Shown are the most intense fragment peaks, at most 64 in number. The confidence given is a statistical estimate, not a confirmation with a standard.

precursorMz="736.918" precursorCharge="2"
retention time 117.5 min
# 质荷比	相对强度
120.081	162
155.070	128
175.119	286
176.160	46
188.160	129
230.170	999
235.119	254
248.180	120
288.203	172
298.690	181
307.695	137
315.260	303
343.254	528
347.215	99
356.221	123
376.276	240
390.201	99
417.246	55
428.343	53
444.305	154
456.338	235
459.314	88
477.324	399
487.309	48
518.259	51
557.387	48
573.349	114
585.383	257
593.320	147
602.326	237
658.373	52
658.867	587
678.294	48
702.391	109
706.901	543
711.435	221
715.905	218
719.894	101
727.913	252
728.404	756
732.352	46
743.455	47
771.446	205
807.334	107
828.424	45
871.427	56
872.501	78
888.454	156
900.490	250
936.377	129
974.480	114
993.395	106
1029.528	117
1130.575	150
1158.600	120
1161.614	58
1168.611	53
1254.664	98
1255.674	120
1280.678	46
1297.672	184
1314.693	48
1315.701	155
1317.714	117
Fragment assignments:
- 175.119: y1 +R
- 288.203: y2 +L
- 444.305: y3 +R
- 573.349: y4 +E
- 702.391: y5 +E
- 888.454: y7 +GE
- 1130.575: y9 +LE
- 343.254: b1 +(tmt)-L
- 456.338: b2 +L
- 585.383: b3 +E
- 771.446: b5 +GE
- 900.490: b6 +E
- 1029.528: b7 +E
- 593.320: b8^2+ +R
- 871.427: y7-NH3
- 1168.611: b8-NH3
- 315.260: a1
- 428.343: a2
- 557.387: a3
- 743.455: a5
- 727.913: precursor-H2O^2+
- 728.404: precursor-NH3^2+
- 230.170: intact tag
Putative peptide: (tmt)-LLEGEEERLR
Probability correct: 0.99
Modifications: a TMT 6/10/11-plex tag on the N-terminus
Theoretical neutral mass: 1471.8197 Da
Bonds covered: 8 of 9
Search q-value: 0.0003
Protein match: Prelamin-A/C (LMNA, P02545)
Position in protein: 379-388
Organism: Homo sapiens
Neutral mass: 1471.821 Da
Order not fixed by the main ion series: G4-E5

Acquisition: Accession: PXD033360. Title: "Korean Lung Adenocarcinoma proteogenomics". Sampled organism(s): Homo sapiens. Recorded for this sample: material: lung tissue; clinical group: never-smoker lung adenocarcinoma without EGFR or ALK alteration; extract: tryptic peptides, high-pH reversed-phase fraction, global proteome; fraction: 23. Digestion was done with trypsin. Precursors were fragmented using HCD; instrument: Q Exactive.